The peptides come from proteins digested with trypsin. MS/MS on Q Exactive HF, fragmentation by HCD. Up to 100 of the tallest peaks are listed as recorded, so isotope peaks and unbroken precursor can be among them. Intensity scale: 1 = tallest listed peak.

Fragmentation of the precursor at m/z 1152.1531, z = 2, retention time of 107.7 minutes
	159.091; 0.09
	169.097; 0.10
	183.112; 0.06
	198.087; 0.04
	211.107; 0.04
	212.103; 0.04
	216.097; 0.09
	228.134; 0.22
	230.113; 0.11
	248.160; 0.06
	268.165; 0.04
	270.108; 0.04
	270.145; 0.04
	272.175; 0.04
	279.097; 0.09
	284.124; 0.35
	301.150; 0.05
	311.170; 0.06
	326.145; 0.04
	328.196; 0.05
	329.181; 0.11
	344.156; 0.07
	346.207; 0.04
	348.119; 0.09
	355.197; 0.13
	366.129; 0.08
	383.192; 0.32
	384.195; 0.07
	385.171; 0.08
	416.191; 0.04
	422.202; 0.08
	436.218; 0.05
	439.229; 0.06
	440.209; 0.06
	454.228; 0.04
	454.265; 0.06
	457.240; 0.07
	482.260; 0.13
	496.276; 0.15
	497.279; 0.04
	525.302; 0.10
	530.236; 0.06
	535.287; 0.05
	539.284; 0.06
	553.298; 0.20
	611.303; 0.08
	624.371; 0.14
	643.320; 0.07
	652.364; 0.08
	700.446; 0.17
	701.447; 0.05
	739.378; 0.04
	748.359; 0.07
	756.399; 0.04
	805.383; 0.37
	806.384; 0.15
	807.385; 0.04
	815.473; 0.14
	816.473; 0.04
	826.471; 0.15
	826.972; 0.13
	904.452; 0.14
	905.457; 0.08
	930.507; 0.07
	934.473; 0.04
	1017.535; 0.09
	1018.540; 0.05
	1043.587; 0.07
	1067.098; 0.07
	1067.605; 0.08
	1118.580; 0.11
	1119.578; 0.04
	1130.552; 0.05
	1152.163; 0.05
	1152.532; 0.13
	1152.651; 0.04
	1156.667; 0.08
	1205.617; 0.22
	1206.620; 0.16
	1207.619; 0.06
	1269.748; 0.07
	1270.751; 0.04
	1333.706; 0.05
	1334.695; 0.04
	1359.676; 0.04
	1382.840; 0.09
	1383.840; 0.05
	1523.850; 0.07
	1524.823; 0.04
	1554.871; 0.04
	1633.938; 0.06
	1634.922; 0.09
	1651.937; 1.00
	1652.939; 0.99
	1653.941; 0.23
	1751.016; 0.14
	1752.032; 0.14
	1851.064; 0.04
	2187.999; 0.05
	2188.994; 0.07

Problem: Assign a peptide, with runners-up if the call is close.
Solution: GLPADVVPGDILLLDDGRVQLK (confidence 0.98)

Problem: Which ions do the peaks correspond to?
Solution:
y6+: 700.45
y7+: 815.47
y8+: 930.51
y9+: 1043.59
y10+: 1156.67
y11+: 1269.75
y12+: 1382.84
y14+: 1554.87
y15+: 1651.94
y15++: 826.47
y16+: 1751.02
y20++: 1067.10
b3+: 268.17
b5+: 454.23
b6+: 553.30
b7+: 652.36
y15-H2O+: 1633.94
y15-NH3+: 1634.92
b5-H2O+: 436.22
b6-H2O+: 535.29
a6+: 525.30
a7+: 624.37
int(PGD): 270.11
int(PAD): 284.12
int(PADV): 383.19
int(PADVV): 482.26
int(PGDIL): 496.28
int(PADV) M+1: 384.20
int(PGDIL) M+1: 497.28
y6+ M+1: 701.45
y7+ M+1: 816.47
y15++ M+1: 826.97
y20++ M+1: 1067.61
y11+ M+1: 1270.75
y12+ M+1: 1383.84
y15+ M+1: 1652.94
y15+ M+2: 1653.94
y16+ M+1: 1752.03

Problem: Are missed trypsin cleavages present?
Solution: 1 missed: after R18.

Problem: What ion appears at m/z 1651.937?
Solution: The peak at m/z 1651.937 is the ion y15+, which here means the last 15 residues (PGDILLLDDGRVQLK), charge 1+.

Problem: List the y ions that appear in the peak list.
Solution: y6, y7, y8, y9, y10, y11, y12, y14, y15, y16 and y20.